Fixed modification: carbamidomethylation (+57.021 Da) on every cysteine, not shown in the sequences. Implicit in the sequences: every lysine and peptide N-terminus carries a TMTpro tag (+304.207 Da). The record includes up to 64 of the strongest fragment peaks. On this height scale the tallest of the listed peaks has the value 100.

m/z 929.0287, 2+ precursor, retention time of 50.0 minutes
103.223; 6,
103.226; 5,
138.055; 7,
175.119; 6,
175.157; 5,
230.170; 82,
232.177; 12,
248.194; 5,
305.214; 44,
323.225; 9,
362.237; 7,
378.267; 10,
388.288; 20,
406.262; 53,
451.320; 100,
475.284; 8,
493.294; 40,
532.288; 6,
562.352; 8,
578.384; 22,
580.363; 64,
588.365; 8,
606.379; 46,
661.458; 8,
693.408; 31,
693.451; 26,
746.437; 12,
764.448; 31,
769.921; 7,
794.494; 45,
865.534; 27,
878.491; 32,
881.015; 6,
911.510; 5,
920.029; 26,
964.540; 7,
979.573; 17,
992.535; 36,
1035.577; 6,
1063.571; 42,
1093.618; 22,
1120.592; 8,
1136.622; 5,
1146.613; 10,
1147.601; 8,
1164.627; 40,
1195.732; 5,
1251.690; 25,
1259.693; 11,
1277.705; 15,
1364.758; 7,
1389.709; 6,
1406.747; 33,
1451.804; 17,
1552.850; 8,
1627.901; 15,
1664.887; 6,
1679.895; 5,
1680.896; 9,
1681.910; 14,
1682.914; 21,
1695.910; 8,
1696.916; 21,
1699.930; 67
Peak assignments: 305.214 = tag ion, 378.267 = a1, 406.262 = b1, 451.320 = y1, 475.284 = b2-H2O, 493.294 = b2, 562.352 = y2-H2O, 578.384 = a3, 580.363 = y2, 588.365 = b3-H2O, 606.379 = b3, 693.408 = b4, 693.451 = y3, 746.437 = b5-H2O, 764.448 = b5, 794.494 = y4, 865.534 = y5, 878.491 = b6, 920.029 = parent-H2O^2+, 964.540 = a7, 979.573 = y6, 992.535 = b7, 1035.577 = a8, 1063.571 = b8, 1093.618 = y7, 1136.622 = a9, 1146.613 = b9-H2O, 1147.601 = b9-NH3, 1164.627 = b9, 1251.690 = y9, 1259.693 = b10-H2O, 1277.705 = b10, 1389.709 = b11-NH3, 1406.747 = b11, 1451.804 = y11
Top hit: TSLSANNATLEK
Conf.: fairly high, 90%
Competing matches: none close
Modifications: only the fixed ones | Error: -3.9 ppm | Explained intensity: 71% | Bond coverage: 11 of 11 | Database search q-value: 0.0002 | Organism: Homo sapiens | Precursor neutral mass: 1856.043 Da | Residues whose order the peaks leave open: none

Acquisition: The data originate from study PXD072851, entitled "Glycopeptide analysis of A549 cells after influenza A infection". Host proteins cross-linked to influenza A haemagglutinin were knocked down by siRNA in A549 cells, and the effect on the host proteome and on haemagglutinin glycosylation after infection was measured. Full proteome and glycopeptide-enriched samples were TMT-labelled, pooled and pre-fractionated before LC-MS/MS; these runs are full-proteome fractions of one TMT set. Recorded for this sample: organism: Homo sapiens; influenza A virus; strain: A549; material: cells; fraction: F14. Protease: trypsin. Spectra were acquired by HCD fragmentation.